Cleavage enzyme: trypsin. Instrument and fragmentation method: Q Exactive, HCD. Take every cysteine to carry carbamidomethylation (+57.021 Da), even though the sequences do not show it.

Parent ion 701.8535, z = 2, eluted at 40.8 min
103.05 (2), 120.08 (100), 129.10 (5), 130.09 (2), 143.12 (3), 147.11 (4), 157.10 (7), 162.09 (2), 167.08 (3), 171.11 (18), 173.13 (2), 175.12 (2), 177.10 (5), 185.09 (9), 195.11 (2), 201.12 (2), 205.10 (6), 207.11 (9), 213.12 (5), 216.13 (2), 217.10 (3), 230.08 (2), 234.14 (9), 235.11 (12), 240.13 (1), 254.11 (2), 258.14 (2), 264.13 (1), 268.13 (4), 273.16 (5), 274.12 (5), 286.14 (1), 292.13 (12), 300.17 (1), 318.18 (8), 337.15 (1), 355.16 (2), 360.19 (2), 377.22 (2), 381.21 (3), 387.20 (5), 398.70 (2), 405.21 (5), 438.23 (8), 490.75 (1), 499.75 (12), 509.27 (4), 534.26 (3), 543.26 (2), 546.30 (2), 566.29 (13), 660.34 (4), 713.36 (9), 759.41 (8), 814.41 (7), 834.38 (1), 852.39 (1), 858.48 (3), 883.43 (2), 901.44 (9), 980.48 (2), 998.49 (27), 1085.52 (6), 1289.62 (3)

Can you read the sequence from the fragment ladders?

With a charge of 2+, the precursor at m/z 701.8535 amounts to 1401.692 Da as a neutral molecule.

y ions in order from the C-terminus, measured from water plus a proton (19.018):
y1 147.11: +128.09 = K
y2 234.14: +87.03 = S
y3 381.21: +147.07 = F
y4 438.23: +57.02 = G
y5 509.27: +71.04 = A
y6 566.29: +57.02 = G
y7 713.36: +147.07 = F
y8 814.41: +101.05 = T
y9 901.44: +87.03 = S
y10 998.49: +97.05 = P
y11 1085.52: +87.03 = S
y13 1289.62: +204.10 = possibly F + G
Intact peptide (MH+) less the final y ion: 113.08 = L/I

b ladder, read from the N-terminal end, beginning with a proton (1.007):
b2 171.11: +170.10 = possibly A + V, or G + L/I
b3 318.18: +147.07 = F
b4 405.21: +87.03 = S

Between the cleavages of b 171.11 and y 1289.62, by the precursor mass: 57.02 = G

The matching peptide is IGFSPSTFGAGFSK; 1401.693 Da is its calculated mass. Caveat: nothing in these steps tells L from I.

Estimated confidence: 99%
Marked peaks: 120.08 imm. F, 129.10 y1-H2O, 130.09 y1-NH3, 143.12 a2, 147.11 y1, 157.10 int. SP-CO, 167.08 int. SP-H2O, 171.11 b2, 177.10 int. GF-CO, 185.09 int. SP, 205.10 int. GF, 207.11 int. FS-CO, 216.13 y2-H2O, 217.10 int. FS-H2O, 234.14 y2, 235.11 int. FS, 268.13 int. PST-H2O, 274.12 int. GFS-H2O, 286.14 int. PST, 292.13 int. GFS, 300.17 b3-H2O, 318.18 b3, 377.22 a4, 381.21 y3, 387.20 b4-H2O, 398.70 y8-H2O++, 405.21 b4, 438.23 y4, 490.75 y10-H2O++, 499.75 y10++, 509.27 y5, 534.26 y11-H2O++, 543.26 y11++, 566.29 y6, 713.36 y7, 814.41 y8, 883.43 y9-H2O, 901.44 y9, 980.48 y10-H2O, 998.49 y10, 1085.52 y11, 1289.62 y13